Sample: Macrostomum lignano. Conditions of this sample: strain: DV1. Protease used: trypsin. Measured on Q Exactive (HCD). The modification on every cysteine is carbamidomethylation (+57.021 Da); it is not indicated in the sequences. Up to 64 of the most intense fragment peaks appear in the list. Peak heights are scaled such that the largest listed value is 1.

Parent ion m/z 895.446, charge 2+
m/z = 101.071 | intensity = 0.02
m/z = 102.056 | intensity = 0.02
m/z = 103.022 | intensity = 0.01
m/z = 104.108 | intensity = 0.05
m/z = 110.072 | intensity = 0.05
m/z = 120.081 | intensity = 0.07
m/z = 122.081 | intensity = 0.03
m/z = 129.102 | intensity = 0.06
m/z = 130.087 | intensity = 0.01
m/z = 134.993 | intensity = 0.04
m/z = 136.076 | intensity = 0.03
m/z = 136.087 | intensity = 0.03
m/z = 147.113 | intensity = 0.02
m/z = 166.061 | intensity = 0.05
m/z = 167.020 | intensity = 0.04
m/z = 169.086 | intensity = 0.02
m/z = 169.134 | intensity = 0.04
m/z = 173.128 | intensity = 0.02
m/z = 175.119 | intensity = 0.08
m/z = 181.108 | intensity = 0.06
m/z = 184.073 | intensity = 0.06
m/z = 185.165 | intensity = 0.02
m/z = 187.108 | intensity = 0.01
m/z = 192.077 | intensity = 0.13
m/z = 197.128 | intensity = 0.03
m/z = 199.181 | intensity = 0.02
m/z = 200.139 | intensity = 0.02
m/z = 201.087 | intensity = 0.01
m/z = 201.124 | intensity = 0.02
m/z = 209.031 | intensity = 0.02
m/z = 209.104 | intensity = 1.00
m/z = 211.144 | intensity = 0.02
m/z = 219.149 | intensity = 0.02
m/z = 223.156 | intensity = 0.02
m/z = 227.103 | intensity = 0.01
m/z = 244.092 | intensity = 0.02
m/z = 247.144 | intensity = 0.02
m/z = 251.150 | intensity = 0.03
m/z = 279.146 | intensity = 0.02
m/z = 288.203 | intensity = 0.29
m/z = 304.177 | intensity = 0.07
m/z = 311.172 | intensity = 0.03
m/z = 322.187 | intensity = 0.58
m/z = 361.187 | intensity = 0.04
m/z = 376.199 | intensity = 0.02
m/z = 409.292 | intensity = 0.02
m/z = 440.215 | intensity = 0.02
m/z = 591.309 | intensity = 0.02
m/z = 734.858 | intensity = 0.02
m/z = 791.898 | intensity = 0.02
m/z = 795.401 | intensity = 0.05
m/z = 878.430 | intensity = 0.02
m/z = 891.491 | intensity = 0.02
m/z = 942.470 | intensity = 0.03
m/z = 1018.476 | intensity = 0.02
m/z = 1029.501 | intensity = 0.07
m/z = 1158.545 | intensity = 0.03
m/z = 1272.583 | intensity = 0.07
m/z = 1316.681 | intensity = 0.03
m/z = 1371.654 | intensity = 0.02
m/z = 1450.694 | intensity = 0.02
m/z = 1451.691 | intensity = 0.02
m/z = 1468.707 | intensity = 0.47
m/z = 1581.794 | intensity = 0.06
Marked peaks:
y1: 175.119
y2: 288.203
y5: 591.309
y7: 795.401
y8: 942.470
y9: 1029.501
y10: 1158.545
y11: 1272.583
y12: 1371.654
y13: 1468.707
y13^2: 734.858
y14: 1581.794
b2: 209.104
b3: 322.187
y13-H2O: 1450.694
y13-NH3: 1451.691
b3-H2O: 304.177
a2: 181.108
internal PV-CO: 169.134
internal PV: 197.128
internal LP: 211.144
internal HL-CO: 223.156
internal NE: 244.092
internal HL: 251.150
internal PVN: 311.172
internal PVNE: 440.215
E immonium: 102.056
H immonium: 110.072
F immonium: 120.081
Ranked matches:
#1 AHLPVNESFGFTSDLR, probability 0.99
Elemental formula: C80H120N22O25 | Theoretical neutral mass: 1788.8795 Da | Explained intensity: 77% | Bonds covered: 11 of 15 | Measured neutral mass: 1788.877 Da | Order taken from the database: A1-H2, G10-F11, T12-D14